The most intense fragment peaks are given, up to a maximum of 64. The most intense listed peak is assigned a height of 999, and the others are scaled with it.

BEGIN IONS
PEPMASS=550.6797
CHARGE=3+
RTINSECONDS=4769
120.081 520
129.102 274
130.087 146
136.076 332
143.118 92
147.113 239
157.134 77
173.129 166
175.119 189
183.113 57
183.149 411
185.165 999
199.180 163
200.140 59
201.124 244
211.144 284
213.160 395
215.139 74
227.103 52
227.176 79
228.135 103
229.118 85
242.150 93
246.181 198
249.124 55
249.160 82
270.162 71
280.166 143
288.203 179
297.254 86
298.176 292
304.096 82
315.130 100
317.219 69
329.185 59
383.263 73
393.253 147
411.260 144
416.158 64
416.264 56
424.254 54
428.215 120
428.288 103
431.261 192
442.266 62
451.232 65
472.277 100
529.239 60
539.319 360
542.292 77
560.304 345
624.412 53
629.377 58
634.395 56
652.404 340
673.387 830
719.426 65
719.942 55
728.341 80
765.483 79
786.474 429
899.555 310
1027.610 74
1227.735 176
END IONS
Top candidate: IVPLSLQLLLENAVK
Estimated confidence: 99%
Other possibilities: none
Backbone bonds with an ion: 11 of 14 | Measured neutral mass: 1649.017 Da
Peak labels: a2 = 185.165 | y6 = 673.387 | y7 = 786.474 | internal-PL-CO = 183.149 | b2 = 213.160 | internal-PLSLQ = 539.319 | y5 = 560.304 | internal-PLSLQL = 652.404 | y8 = 899.555 | internal-PLS = 298.176 | internal-PL = 211.144 | y1-H2O = 129.102 | internal-LS = 201.124 | y1 = 147.113 | y2 = 246.181 | y4 = 431.261 | y11 = 1227.735 | internal-LS-CO = 173.129 | internal-LL-CO = 199.180 | y1-NH3 = 130.087 | internal-PLSL = 411.260 | internal-PLS-H2O = 280.166 | internal-LENA = 428.215 | internal-ENA = 315.130 | internal-LQ = 242.150 | internal-LL = 227.176 | y5-H2O = 542.292 | y9 = 1027.610 | y3 = 317.219 | internal-LSLQ = 442.266 | internal-SLQ = 329.185 | internal-LS-H2O = 183.113

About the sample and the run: Source species: Maribacter sp. MAR_2009_72. The sample: strain: MAR_2009_72 (DSM 29384); material: cells; medium: HaHa_100V with 0.3 g/L casamino acids; treatment: galactose; dose: 2 g/L; time: harvest at OD600 0.25. enzyme=trypsin. Fragmentation: HCD; instrument: Q Exactive HF.